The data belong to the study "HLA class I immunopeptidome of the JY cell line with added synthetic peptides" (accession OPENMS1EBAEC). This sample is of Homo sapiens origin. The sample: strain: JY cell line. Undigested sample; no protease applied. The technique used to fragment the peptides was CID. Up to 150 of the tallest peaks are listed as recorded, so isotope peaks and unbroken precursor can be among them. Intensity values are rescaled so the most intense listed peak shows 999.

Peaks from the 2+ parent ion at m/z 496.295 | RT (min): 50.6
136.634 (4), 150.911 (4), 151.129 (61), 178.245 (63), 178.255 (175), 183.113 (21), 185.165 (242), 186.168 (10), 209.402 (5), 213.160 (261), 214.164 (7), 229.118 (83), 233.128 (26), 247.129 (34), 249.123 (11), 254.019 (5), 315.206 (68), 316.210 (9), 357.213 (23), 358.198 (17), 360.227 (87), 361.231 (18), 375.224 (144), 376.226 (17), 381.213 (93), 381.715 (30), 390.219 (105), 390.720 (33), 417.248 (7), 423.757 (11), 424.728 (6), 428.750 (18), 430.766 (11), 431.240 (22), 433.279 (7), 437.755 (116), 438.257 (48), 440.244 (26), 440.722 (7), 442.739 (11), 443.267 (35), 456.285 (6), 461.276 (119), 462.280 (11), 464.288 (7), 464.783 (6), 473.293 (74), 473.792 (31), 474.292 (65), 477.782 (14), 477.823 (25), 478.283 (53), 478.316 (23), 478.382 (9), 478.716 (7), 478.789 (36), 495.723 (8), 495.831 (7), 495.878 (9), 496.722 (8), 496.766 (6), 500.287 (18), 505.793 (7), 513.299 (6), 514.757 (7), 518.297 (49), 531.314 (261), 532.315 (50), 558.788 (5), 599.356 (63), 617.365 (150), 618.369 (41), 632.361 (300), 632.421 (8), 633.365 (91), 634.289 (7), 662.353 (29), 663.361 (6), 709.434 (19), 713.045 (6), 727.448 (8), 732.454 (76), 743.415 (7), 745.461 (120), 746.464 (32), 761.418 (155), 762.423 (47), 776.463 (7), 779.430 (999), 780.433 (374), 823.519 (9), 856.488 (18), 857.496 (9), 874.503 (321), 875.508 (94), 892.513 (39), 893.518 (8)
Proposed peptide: VLFTGVKEV 99%
Modifications: none; Elemental formula: C47H78N10O13; Explained intensity: 81%; Bond coverage: 8 of 8; From protein: Sorting nexin-5 (SNX5, Q9Y5X3); Protein positions: 197-205; Species: Homo sapiens; Neutral mass: 990.575 Da
Fragment ions: 185.17 (a2) | 186.17 (a2 M+1) | 213.16 (b2) | 214.16 (b2 M+1) | 229.12 (y2-H2O) | 247.13 (y2) | 249.12 (internal FT) | 357.21 (y3-H2O) | 358.20 (y3-NH3) | 360.23 (b3) | 361.23 (b3 M+1) | 375.22 (y3) | 376.23 (y3 M+1) | 381.21 (y7-H2O++) | 381.72 (y7-H2O++ M+1) | 390.22 (y7++) | 390.72 (y7++ M+1) | 428.75 (b8-H2O++) | 433.28 (a4) | 437.76 (b8++) | 438.26 (b8++ M+1) | 443.27 (b4-H2O) | 456.29 (y4-H2O) | 461.28 (b4) | 462.28 (b4 M+1) | 500.29 (b5-H2O) | 513.30 (y5-H2O) | 518.30 (b5) | 531.31 (y5) | 532.32 (y5 M+1) | 599.36 (b6-H2O) | 617.37 (b6) | 618.37 (b6 M+1) | 632.36 (y6) | 633.37 (y6 M+1) | 727.45 (b7-H2O) | 745.46 (b7) | 746.46 (b7 M+1) | 761.42 (y7-H2O) | 762.42 (y7-H2O M+1) | 779.43 (y7) | 780.43 (y7 M+1) | 856.49 (b8-H2O) | 857.50 (b8-H2O M+1) | 874.50 (b8) | 875.51 (b8 M+1) | 892.51 (y8) | 893.52 (y8 M+1)